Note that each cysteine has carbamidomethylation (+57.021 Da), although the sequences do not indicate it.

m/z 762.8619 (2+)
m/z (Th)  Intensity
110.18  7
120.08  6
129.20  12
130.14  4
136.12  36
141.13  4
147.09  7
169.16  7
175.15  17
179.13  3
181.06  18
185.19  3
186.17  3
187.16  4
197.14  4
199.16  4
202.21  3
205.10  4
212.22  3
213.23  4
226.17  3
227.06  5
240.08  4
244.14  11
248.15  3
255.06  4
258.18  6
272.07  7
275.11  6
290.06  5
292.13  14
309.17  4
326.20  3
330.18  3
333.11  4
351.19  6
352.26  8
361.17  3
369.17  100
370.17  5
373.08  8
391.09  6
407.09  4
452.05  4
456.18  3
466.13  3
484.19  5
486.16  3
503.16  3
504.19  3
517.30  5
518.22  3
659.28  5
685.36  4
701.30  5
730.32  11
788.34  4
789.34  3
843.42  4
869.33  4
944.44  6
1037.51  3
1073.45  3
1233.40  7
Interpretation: YQCETIFVDPPR [0.99]
Monoisotopic mass: 1523.7079 Da | Share of listed intensity explained: 43% | Bond coverage: 9 of 11 | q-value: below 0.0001 | Observed mass: 1523.709 Da
Peak annotations:
m/z 175.15: y1
m/z 272.07: y2
m/z 369.17: y3
m/z 484.19: y4
m/z 730.32: y6
m/z 843.42: y7
m/z 944.44: y8
m/z 1073.45: y9
m/z 292.13: b2
m/z 452.05: b3
m/z 255.06: y2-NH3
m/z 351.19: y3-H2O
m/z 466.13: y4-H2O
m/z 275.11: b2-NH3
m/z 120.08: immonium F
m/z 370.17: y3 isotope

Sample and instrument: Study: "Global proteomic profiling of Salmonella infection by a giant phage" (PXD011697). Organism(s): Salmonella phage SPN3US. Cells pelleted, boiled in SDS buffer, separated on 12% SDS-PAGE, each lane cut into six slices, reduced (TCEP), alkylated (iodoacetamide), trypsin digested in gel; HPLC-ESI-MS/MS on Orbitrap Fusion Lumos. The proteins had been digested by trypsin. The data come from Orbitrap Fusion Lumos. MS2 resolution: low (0.5 m/z tolerance).